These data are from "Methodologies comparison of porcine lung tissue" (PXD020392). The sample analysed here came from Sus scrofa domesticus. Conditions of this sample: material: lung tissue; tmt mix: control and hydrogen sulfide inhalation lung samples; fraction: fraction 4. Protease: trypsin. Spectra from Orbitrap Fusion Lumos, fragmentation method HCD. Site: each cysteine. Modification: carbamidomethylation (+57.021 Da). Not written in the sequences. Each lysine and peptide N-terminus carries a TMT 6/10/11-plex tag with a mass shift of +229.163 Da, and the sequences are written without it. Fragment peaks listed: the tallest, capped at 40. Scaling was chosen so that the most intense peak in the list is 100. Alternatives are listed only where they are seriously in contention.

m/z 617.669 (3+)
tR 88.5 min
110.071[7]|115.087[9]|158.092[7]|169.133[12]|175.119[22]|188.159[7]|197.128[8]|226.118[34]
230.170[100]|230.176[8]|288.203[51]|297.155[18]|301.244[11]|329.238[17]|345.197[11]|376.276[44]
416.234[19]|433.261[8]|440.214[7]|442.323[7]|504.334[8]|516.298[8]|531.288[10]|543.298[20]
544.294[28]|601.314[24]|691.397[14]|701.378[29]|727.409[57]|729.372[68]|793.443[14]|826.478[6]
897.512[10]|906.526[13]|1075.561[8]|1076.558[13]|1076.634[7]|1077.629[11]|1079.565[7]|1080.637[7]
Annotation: cleaved tag at 230.170, b5 at 729.372, y7 at 727.409, y2 at 288.203, QP internal at 226.118, a5 at 701.378, b3 at 544.294, b4 at 601.314, y1 at 175.119, b2 at 416.234, PQA internal at 297.155, VP-CO internal at 169.133, b1 at 345.197, y9 at 897.512, y5 at 531.288, a3 at 516.298, VP internal at 197.128, y1-NH3 at 158.092, PVAGD internal at 440.214, y8 at 826.478
Proposed peptides:
1. DAQGQPQAVPVAGDLR: 0.99
PTMs: only the fixed ones
Formula: C76[13C]4H132N23[15N]O26
Theoretical neutral mass: 1849.9849 Da
Bond coverage: 11 of 15
Order taken from the database: P6-Q7, P10-V11, A12-D14